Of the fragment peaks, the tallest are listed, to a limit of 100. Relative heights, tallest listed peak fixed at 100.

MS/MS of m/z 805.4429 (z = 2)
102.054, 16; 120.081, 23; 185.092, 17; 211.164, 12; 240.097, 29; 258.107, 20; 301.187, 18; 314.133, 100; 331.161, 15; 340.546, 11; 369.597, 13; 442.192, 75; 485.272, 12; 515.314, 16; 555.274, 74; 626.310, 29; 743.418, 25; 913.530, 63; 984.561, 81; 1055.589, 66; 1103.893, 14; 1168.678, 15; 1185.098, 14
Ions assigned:
301.19 y(3)
515.31 y(5)
743.42 y(7)
913.53 y(9)
984.56 y(10)
1055.59 y(11)
1168.68 y(12)
185.09 b(2)
314.13 b(3)
442.19 b(4)
555.27 b(5)
626.31 b(6)
240.10 internal-EQ-H2O
258.11 internal-EQ
102.05 Imm-E
Suggested sequence: (fo)-GVEQLAAAVEVTLGPK (good, 90%)
Modifications: formylation on the N-terminus
Chemical formula: C71H120N18O24
Cleavages seen: 9 of 15
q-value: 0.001
Organism: Dictyostelium discoideum
Measured neutral mass: 1608.871 Da
Residues the ladder does not order: G1-V2, A8-V9, E10-V11, T12-L13, G14-K16

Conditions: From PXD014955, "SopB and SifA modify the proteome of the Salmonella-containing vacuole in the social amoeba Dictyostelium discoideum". The study covers Dictyostelium discoideum and Salmonella enterica subsp. enterica serovar Typhimurium str. 14028S. Recorded for this sample: fraction: gel slice 5. Digestion protease: trypsin. Mass spectrometer Q Exactive, fragmentation HCD.